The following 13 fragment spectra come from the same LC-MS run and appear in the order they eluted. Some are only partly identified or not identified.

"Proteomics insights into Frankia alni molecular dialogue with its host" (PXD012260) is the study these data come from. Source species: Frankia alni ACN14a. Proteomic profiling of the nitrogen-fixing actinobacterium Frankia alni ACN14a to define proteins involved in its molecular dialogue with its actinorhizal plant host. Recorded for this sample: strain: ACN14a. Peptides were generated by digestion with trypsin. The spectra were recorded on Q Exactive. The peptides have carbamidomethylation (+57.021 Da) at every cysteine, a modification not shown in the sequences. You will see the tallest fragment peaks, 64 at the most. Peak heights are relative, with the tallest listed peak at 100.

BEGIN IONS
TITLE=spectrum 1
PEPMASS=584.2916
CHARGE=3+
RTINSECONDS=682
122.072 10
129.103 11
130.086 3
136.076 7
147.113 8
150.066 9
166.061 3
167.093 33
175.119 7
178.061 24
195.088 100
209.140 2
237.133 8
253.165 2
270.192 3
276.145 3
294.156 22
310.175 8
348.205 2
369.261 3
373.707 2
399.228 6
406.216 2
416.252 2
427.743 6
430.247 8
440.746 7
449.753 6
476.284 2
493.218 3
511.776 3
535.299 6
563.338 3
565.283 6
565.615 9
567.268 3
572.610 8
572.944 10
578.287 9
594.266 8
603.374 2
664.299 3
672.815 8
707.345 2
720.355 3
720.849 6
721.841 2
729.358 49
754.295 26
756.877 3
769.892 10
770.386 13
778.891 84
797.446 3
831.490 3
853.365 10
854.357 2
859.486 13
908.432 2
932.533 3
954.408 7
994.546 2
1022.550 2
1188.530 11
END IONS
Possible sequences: unidentified

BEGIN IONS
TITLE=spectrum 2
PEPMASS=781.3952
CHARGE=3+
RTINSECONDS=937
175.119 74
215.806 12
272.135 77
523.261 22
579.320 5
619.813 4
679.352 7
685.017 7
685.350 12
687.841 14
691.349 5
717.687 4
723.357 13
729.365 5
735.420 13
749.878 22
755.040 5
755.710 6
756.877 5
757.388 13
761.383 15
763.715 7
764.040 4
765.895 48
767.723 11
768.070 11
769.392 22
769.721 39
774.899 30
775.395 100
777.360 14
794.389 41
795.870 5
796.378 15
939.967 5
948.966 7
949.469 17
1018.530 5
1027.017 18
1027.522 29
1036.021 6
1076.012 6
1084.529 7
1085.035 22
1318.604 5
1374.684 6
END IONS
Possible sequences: no confident match

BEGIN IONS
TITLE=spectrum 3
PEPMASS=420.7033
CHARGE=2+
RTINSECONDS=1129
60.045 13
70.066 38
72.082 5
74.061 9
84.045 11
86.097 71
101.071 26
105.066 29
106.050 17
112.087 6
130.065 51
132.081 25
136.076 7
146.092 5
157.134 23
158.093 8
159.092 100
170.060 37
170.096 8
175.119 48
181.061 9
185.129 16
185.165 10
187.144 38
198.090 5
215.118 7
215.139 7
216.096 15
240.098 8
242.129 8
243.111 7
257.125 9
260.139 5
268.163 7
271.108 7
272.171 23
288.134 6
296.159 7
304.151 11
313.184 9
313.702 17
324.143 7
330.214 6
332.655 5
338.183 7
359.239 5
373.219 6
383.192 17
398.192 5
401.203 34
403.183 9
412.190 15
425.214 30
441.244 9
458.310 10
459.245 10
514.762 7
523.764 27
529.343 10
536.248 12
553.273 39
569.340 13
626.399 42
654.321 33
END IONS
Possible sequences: unidentified

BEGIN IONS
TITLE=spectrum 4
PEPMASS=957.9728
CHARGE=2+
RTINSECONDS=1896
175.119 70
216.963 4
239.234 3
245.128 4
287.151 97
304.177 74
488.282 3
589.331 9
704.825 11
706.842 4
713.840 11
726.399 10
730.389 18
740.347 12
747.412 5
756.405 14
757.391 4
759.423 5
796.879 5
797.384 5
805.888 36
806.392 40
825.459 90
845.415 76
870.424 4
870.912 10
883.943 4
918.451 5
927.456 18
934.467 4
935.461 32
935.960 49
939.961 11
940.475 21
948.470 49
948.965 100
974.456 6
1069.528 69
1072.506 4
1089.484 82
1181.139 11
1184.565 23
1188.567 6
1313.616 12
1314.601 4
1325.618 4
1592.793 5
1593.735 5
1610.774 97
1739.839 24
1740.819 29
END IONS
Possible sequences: unidentified

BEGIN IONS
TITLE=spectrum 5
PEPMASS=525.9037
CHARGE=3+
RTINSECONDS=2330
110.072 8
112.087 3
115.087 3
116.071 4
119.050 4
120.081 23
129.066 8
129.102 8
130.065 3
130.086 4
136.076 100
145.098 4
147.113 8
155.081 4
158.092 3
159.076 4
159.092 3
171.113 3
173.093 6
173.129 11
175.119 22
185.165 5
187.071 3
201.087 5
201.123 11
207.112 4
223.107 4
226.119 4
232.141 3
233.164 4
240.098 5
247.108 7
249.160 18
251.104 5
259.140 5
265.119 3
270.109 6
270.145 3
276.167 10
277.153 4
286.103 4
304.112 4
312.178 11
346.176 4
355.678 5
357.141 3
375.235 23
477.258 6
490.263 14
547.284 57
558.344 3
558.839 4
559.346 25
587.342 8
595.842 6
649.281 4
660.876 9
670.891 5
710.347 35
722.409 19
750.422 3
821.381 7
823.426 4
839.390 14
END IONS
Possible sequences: unknown
Seems to contain ions of: YSISDTAEYGDVTR/3 at m/z 526.24, with y1 175.119, b2 251.104, y2 276.167, y3 375.235, y4 490.263, y5 547.284, y6 710.347, y7 839.390

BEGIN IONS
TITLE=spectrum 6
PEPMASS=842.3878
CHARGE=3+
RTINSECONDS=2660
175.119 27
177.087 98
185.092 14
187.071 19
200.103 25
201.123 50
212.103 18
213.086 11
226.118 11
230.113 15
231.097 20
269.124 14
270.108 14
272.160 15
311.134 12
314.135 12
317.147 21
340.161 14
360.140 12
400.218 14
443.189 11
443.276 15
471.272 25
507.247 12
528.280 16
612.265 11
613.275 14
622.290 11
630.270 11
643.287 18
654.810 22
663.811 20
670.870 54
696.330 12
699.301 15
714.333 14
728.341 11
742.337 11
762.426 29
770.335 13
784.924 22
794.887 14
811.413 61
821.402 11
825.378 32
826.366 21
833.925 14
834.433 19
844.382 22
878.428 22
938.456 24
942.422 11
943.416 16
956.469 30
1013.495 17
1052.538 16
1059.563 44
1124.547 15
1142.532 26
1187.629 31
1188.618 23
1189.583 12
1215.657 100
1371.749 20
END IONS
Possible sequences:
  TADDRPGGAGRTGEWPGERPDGDR	speculative, 25%
  another sequence or form	fair, 75%
Fragment ions: [(175.119, "y1"), (844.382, "y7"), (878.428, "y16^2"), (826.366, "y7-18"), (270.108, "b3-18"), (770.335, "b8")]

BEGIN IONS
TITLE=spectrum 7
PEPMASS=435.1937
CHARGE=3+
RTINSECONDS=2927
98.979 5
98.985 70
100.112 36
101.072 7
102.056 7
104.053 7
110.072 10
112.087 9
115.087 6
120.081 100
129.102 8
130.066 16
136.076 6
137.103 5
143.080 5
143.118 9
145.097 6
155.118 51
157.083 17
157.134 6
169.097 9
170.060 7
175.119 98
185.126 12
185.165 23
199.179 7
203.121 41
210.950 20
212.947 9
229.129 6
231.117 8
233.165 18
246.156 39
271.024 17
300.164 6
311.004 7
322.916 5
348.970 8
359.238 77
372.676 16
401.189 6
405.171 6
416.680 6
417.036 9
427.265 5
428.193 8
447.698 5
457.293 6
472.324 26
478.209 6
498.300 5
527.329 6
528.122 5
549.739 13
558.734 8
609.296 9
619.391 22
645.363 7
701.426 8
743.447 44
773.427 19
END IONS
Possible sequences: not identified

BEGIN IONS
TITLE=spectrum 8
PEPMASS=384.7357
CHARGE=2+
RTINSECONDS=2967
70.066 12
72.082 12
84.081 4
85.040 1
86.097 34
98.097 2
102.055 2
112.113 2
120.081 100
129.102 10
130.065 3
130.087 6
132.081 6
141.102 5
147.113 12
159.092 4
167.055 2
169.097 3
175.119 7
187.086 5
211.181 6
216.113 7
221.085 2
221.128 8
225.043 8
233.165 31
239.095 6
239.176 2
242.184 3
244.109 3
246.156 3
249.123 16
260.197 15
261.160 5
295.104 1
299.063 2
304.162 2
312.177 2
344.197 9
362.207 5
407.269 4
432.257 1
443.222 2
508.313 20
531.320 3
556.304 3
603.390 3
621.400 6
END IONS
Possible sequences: no peptide assigned

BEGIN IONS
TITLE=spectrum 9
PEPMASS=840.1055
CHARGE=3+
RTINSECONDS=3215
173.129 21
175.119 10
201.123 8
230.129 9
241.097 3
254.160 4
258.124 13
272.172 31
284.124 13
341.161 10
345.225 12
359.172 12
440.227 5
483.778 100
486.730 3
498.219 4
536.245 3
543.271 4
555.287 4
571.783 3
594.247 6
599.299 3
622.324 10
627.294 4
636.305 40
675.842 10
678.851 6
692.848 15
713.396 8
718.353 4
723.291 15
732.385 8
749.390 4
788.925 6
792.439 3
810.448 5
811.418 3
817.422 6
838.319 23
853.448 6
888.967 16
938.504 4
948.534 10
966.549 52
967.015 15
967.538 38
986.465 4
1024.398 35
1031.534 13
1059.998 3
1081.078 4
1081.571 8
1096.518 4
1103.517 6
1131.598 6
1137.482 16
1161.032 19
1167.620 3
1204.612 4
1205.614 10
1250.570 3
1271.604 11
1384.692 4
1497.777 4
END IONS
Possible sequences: no reliable match

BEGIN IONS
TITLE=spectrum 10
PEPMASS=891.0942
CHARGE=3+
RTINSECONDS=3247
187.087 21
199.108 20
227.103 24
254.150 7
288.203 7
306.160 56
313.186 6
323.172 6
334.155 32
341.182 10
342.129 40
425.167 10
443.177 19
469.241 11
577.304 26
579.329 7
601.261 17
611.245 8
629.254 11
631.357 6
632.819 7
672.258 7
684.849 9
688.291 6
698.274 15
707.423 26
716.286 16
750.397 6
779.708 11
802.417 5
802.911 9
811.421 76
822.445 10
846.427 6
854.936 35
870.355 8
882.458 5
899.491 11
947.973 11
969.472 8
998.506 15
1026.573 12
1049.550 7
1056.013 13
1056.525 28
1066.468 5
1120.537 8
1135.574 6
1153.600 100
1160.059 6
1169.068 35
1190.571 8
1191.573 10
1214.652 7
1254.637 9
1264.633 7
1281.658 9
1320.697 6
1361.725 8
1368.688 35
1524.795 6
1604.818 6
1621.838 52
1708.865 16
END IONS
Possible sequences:
  FWPEDTWSPGVSQPSFDKQYIR as its M+1 isotope	good, 90%
Formula: C125H172N30O36
Explained intensity: 77%
Residues whose order the peaks leave open: F1-W2, G10-V11, P14-F16, Q19-Y20, I21-R22
Fragment ions: [(1153.600, "y9"), (811.421, "y14^2"), (306.160, "a2"), (1621.838, "y14"), (342.129, "internal PED"), (854.936, "y15^2"), (1368.688, "y11"), (1169.068, "y20^2"), (334.155, "b2"), (707.423, "y5"), (577.304, "y9^2"), (227.103, "internal PE"), (199.108, "internal PE-28"), (443.177, "internal PEDT"), (716.286, "internal PEDTWS"), (1708.865, "y15"), (998.506, "y17^2"), (1056.013, "y18^2"), (947.973, "y16^2"), (629.254, "internal PEDTW"), (779.708, "y20^3"), (469.241, "internal PGVSQ"), (822.445, "y6"), (341.182, "internal SPGV"), (684.849, "y11^2"), (802.911, "y14-17^2"), (1281.658, "y10"), (1120.537, "y19^2"), (1264.633, "y10-17"), (288.203, "y2"), (579.329, "y4"), (632.819, "y10-17^2"), (254.150, "internal PGV"), (1524.795, "y13"), (1160.059, "y20-18^2"), (1604.818, "y14-17"), (846.427, "y15-17^2"), (802.417, "y14-18^2")]

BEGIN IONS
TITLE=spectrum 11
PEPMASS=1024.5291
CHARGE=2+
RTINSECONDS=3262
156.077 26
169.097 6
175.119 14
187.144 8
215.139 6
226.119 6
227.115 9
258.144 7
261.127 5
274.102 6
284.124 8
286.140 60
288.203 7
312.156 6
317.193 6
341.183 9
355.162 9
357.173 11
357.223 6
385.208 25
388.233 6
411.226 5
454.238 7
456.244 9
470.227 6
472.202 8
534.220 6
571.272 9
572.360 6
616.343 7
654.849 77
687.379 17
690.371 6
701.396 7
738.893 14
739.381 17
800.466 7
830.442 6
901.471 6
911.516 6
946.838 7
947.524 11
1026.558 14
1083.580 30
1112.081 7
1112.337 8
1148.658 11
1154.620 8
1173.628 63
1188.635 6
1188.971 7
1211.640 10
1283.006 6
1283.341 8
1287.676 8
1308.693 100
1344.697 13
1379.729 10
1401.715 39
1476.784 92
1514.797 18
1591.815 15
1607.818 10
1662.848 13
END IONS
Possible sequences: not identified

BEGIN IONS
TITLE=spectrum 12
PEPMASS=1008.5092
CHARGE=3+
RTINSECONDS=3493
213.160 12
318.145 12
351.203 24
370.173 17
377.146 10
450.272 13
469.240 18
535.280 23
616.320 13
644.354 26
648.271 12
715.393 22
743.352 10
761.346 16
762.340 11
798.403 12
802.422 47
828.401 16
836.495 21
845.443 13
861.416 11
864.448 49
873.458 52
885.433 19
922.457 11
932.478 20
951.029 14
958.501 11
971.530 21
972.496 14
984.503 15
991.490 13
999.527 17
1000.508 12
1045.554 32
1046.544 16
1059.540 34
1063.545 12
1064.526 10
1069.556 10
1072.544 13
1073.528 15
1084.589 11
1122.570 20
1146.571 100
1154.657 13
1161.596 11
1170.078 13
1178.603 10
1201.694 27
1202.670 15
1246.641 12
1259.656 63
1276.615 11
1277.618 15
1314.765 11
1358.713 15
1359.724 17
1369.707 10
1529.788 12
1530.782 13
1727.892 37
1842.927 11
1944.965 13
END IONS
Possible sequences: no peptide assigned

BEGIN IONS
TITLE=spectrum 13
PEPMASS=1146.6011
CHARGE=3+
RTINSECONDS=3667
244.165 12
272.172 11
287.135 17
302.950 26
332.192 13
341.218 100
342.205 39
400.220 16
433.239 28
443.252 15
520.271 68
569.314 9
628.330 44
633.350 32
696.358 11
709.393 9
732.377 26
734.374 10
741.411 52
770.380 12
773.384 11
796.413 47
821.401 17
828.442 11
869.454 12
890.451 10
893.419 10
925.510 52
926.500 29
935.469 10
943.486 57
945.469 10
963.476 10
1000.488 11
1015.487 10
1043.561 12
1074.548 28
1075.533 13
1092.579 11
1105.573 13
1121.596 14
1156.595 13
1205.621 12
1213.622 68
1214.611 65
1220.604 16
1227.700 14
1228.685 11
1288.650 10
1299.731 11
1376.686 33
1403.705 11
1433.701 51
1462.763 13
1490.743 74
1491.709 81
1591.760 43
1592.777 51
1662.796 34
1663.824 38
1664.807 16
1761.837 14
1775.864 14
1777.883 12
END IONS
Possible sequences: unassigned